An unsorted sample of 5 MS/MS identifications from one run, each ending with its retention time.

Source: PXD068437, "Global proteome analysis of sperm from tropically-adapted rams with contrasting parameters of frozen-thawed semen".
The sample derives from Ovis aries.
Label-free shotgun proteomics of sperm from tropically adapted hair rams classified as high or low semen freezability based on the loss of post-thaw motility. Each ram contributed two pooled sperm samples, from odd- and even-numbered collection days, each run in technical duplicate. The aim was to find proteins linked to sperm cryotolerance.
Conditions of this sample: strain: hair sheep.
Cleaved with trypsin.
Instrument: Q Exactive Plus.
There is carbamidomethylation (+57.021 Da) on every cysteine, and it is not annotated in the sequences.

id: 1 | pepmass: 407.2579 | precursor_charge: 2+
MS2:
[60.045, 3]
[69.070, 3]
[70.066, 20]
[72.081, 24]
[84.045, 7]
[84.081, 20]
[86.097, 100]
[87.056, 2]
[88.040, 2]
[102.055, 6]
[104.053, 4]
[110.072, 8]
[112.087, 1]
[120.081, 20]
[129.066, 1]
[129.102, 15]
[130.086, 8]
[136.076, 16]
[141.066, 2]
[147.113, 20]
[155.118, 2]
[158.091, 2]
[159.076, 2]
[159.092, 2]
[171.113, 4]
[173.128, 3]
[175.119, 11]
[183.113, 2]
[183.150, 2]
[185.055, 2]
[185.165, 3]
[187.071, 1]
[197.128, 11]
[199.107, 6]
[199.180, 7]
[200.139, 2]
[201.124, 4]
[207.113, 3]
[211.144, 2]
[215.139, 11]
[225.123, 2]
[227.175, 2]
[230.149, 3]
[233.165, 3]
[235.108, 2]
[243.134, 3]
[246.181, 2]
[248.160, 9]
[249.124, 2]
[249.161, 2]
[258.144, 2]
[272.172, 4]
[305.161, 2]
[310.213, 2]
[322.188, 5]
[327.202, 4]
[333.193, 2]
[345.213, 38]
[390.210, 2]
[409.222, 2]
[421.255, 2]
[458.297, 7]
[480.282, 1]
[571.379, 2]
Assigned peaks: 147.113 y1, 248.160 y2, 345.213 y3, 458.297 y4, 571.379 y5, 243.134 b2, 129.102 y1-H2O, 130.086 y1-NH3, 230.149 y2-H2O, 327.202 y3-H2O, 225.123 b2-H2O, 102.055 a1, 215.139 a2, 171.113 internal-PT-CO, 183.150 internal-IP-CO, 199.107 internal-PT, 199.180 internal-LI-CO, 211.144 internal-IP, 227.175 internal-LI, 70.066 imm P, 84.045 imm E-H2O, 84.081 imm K-NH3, 86.097 imm L/I
Top hit: ELIIPTK (98%)
tR = 33.5 min

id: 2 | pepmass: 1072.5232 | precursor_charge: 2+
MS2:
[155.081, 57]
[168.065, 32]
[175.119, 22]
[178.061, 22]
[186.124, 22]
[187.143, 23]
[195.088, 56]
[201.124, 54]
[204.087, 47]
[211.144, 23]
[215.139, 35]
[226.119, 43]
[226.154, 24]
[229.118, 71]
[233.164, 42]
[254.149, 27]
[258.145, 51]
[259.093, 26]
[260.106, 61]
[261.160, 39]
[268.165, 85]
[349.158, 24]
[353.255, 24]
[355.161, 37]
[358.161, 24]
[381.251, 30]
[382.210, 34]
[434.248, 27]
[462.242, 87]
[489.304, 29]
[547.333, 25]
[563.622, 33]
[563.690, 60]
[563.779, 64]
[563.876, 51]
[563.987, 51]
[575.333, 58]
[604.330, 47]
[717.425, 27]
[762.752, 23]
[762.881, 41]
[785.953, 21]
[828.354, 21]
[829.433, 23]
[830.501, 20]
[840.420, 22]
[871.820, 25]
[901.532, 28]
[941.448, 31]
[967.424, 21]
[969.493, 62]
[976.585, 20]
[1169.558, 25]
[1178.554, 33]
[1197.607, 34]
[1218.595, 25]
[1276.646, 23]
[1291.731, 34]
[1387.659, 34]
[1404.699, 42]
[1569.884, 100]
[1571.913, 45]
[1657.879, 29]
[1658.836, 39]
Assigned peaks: 489.304 y4, 604.330 y5, 717.425 y6, 830.501 y7, 901.532 y8, 1276.646 y11, 1404.699 y12, 1657.879 y15, 829.433 y15²⁺, 229.118 b2, 358.161 b3, 258.145 y2-NH3, 1387.659 y12-NH3, 201.124 a2, 254.149 internal-PGV, 382.210 internal-PGVQ
Top hit: VEEEPGVQDMEALIDTIQK (99%)
tR = 99.3 min

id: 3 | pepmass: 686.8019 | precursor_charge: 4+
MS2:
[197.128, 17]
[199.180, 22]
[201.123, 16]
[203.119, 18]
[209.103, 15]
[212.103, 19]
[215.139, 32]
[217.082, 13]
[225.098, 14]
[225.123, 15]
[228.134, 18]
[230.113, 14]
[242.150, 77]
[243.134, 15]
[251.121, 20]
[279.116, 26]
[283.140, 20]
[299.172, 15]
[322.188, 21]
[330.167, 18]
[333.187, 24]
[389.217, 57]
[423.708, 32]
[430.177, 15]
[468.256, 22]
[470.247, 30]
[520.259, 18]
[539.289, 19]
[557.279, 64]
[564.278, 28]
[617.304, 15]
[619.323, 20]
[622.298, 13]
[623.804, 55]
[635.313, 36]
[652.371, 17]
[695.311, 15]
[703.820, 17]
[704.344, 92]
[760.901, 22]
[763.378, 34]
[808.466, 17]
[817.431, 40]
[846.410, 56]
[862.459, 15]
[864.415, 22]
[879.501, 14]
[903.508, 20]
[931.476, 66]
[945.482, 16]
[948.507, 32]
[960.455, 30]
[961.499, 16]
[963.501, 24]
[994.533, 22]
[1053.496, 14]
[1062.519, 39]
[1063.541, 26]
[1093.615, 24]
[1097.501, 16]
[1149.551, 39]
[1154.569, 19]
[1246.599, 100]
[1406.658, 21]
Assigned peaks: 333.187 y3, 470.247 y4, 557.279 y5, 704.344 y6, 817.431 y7, 931.476 y8, 1062.519 y9, 1149.551 y10, 1246.599 y11, 623.804 y11²⁺, 703.820 y12²⁺, 242.150 b2, 389.217 b3, 520.259 b4, 619.323 b5, 695.311 y12-NH3²⁺, 225.123 b2-NH3, 225.098 internal-SH, 228.134 internal-VQ, 251.121 internal-FM-CO, 279.116 internal-FM, 430.177 internal-PSMN
Top hit: LQFMVQGCENMCPSMNLFSHGTR (99%)
tR = 74.2 min

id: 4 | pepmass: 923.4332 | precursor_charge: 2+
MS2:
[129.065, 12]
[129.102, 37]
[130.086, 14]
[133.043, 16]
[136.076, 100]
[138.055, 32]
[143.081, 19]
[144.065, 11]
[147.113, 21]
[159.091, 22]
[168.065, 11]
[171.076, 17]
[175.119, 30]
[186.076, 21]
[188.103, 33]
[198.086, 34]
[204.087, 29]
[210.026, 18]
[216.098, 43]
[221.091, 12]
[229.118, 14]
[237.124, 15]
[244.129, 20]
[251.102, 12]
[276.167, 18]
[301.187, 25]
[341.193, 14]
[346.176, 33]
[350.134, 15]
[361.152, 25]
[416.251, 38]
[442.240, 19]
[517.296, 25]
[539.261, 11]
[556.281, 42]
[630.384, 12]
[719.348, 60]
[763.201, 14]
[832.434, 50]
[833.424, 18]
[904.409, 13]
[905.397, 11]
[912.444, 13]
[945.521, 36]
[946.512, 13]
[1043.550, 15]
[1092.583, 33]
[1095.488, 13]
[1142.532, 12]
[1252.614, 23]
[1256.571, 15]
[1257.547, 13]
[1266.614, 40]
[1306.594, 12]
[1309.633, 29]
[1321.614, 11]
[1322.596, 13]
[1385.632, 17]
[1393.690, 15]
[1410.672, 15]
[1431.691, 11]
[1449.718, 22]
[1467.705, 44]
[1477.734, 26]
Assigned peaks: 147.113 y1, 341.193 y3, 442.240 y4, 556.281 y5, 719.348 y6, 832.434 y7, 945.521 y8, 1092.583 y9, 1252.614 y10, 1309.633 y11, 1410.672 y12, 1467.705 y13, 216.098 b2, 129.102 y1-H2O, 130.086 y1-NH3, 539.261 y5-NH3, 198.086 b2-H2O, 361.152 b3-H2O, 188.103 a2, 221.091 internal-YG, 133.043 imm C(cam), 136.076 imm Y
Top hit: NTYGTGCFLLYNTGHK (99%)
tR = 46.4 min

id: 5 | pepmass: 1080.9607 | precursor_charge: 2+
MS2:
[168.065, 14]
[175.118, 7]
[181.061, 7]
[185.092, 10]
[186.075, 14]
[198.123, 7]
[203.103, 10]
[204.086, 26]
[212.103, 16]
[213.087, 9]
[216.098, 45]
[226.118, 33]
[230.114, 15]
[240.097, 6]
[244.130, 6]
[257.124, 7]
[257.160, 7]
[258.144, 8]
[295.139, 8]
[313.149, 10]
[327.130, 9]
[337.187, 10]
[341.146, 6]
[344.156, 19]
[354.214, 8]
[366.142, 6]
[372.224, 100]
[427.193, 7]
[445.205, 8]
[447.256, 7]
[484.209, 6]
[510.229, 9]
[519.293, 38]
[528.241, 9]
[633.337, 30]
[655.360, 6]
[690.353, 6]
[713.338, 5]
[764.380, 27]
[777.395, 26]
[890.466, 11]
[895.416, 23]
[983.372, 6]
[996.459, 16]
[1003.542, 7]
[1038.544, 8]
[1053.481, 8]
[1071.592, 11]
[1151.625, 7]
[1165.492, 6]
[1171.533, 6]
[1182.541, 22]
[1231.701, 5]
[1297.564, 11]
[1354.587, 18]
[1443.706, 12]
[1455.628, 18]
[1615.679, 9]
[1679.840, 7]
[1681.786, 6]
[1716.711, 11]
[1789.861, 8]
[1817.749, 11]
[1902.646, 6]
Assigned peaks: 372.224 y3, 519.293 y4, 633.337 y5, 764.380 y6, 895.416 y7, 996.459 y8, 1182.541 y9, 1297.564 y10, 1354.587 y11, 1455.628 y12, 1615.679 y13, 1716.711 y14, 1817.749 y15, 216.098 b2, 344.156 b3, 445.205 b4, 257.160 y2-H2O, 258.144 y2-NH3, 354.214 y3-H2O, 327.130 b3-NH3, 427.193 b4-H2O, 528.241 b5-H2O, 185.092 internal-TT-H2O, 198.123 internal-PQ-CO, 203.103 internal-TT, 212.103 internal-QT-H2O, 226.118 internal-PQ, 230.114 internal-QT, 257.124 internal-QQ
Top hit: SQQTTCTGDWTMMNFPQK (99%)
tR = 57.1 min